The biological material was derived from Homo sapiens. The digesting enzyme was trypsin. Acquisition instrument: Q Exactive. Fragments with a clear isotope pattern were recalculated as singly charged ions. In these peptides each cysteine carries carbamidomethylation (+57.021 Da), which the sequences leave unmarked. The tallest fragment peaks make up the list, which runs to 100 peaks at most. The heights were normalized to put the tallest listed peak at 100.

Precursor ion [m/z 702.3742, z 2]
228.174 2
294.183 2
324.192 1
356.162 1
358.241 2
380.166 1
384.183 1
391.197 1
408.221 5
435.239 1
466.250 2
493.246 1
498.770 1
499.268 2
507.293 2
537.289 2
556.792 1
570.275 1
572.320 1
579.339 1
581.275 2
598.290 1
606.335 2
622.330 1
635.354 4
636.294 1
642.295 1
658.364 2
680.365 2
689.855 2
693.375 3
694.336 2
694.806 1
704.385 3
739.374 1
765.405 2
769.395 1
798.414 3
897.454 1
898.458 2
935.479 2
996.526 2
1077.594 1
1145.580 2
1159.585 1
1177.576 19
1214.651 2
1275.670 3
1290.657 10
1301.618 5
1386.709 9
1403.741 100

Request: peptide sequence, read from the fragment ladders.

For the precursor at m/z 702.3742 in charge state 2+, the neutral mass is 1402.734 Da.

The y ions, taken from the C-terminus, build up from water plus a proton (19.018):
y2 294.183: +275.165 = a gap that may be F + K (this step gives no order)
y3 408.221: +114.038 = N
y4 507.293: +99.072 = V
y5 635.354: +128.061 = Q
y6 798.414: +163.060 = Y
y7 935.479: +137.065 = H
y9 1177.576: +242.097 = a gap that may be N + Q (this step gives no order)
y10 1290.657: +113.081 = L/I
Final y -> MH+: 113.08 = L/I

b ladder from the N-terminus, baseline proton = 1.007:
b(n) 606.335: +605.328 = a gap (residues unknown)
b(n) 769.395: +163.060 = Y
b(n) 897.454: +128.059 = Q
b(n) 996.526: +99.072 = V
Difference between MH+ less water and the last b ion: 389.20 = a gap (residues unknown)

Sequence with mass gaps: LL[242.097]HYQVN[275.165]. Each L may be isoleucine.

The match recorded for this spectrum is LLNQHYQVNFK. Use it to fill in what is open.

NQ accounts for the 242.097 gap (calc. 242.102).
FK accounts for the 275.165 gap (calc. 275.163).
Calculated mass 1402.736 Da; observed 1402.734 Da.

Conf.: 99%
Peak assignments:
294.183 → y2+
408.221 → y3+
507.293 → y4+
635.354 → y5+
798.414 → y6+
935.479 → y7+
1177.576 → y9+
1290.657 → y10+
606.335 → b5+
769.395 → b6+
897.454 → b7+
996.526 → b8+
498.770 → b8++
391.197 → y3-NH3+
324.192 → b3-NH3+
693.375 → parent-H2O++
1403.741 → parent+
380.166 → int(NQH)